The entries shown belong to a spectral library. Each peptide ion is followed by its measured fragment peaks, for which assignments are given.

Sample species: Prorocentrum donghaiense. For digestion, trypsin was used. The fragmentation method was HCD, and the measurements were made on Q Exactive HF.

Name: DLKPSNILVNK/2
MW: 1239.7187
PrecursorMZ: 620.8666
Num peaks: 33
101.071 3
104.053 2
120.081 2
129.102 100 y1-H2O
130.087 3 y1-NH3
136.076 2
143.118 2
147.113 6 y1
175.119 3
183.149 2
187.144 2
200.139 1
201.123 10 a2
214.118 2
226.118 3
242.186 3
244.129 3 y2-NH3
252.170 2
261.155 9 y2
299.135 4 internal-PSN
345.213 2
360.223 4 y3
384.224 2
412.218 6 internal-PSNI
473.308 2 y4
497.306 2
525.305 6 internal-PSNIL
557.341 2
607.346 2
624.372 4 internal-PSNILV
768.427 2 b7
867.506 2
884.518 23 y8
Posterior probability: 99%

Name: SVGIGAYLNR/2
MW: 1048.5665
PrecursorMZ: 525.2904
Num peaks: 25
114.091 10
120.081 3
129.102 5
136.075 9 Y immonium
143.118 36 internal-GI-CO
147.113 4
158.092 3 y1-NH3
159.112 100 a2
171.112 5 internal-GI
175.118 14 y1
187.108 34 b2
206.548 2
244.129 32 b3
276.353 3
292.126 3 internal-GAY
304.383 4
329.216 2
402.246 2 y3
479.679 2
565.306 5 y4
636.344 5 y5
693.365 60 y6
753.069 2
806.440 2 y7
863.471 52 y8
Posterior probability: 99%

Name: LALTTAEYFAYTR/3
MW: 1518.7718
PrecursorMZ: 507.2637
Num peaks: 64
102.055 9 E immonium
103.054 5
110.071 4
119.049 6
120.081 100 F immonium
129.102 7
130.065 2
130.086 3
136.076 94 Y immonium
141.102 2
142.122 3
143.118 3
145.097 3 internal-TA-CO
147.112 5
157.133 16 a2
158.092 5 y1-NH3
159.092 3
173.092 6 internal-TA
175.119 19 y1
183.149 3
185.091 4
185.128 16 b2
185.164 4
187.144 6 internal-LT-CO
191.117 6 internal-FA-CO
197.128 5 internal-LT-H2O
199.180 4
201.087 3 internal-AE
207.112 6 internal-AY-CO
213.159 2
215.138 7 internal-LT
219.113 4 internal-FA
233.166 3
235.108 4 internal-AY
247.108 2 internal-YT-H2O
255.146 2
256.127 4
259.139 8 y2-NH3
262.139 3
265.118 4 internal-YT
268.166 4 internal-ALT-H2O
272.172 4
276.166 10 y2
283.143 8
286.176 3 internal-ALT
298.175 3
298.213 3 b3
302.135 3 internal-TAE
369.214 3
439.230 27 y3
456.292 3
482.294 2 b5-H2O
510.266 49 y4
569.295 2
571.323 4
587.304 3
615.363 4
657.334 31 y5
682.378 3 b7-H2O
684.407 3
798.493 2
820.397 12 y6
949.443 4 y7
1020.484 3 y8
Posterior probability: 99%

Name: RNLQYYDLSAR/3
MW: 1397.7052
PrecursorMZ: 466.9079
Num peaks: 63
100.076 4
101.071 9 Q immonium
104.053 5
113.072 2
115.087 9
119.050 2
120.081 17
127.087 3
129.066 4
129.102 19
130.086 4
131.082 5 internal-SA-CO
136.075 100 Y immonium
143.082 13
143.725 2
145.097 3
147.113 13
150.185 2
152.330 3
155.081 2
157.109 3 y1-H2O
158.092 5 y1-NH3
159.076 11 internal-SA
173.092 3
173.129 25 internal-LS-CO
175.119 36 y1
183.112 4 internal-LS-H2O
186.123 3
191.084 3
196.145 2
200.139 3
201.123 11 internal-LS
203.153 3
228.099 3
264.705 3
271.151 3 b2
279.095 3 internal-YD
304.377 5
305.159 5
311.173 4
316.165 4 y3-NH3
333.188 11 y3
345.213 2
384.233 3 b3
401.264 5
442.303 3
446.274 17 y4
448.227 3
449.218 3
461.244 4
512.292 20 b4
561.297 26 y5
574.327 3
602.307 3
647.364 8 a5
648.359 3
663.327 4
675.353 11 b5
705.383 2
724.357 12 y6
733.419 4
762.396 5
894.402 3
Posterior probability: 99%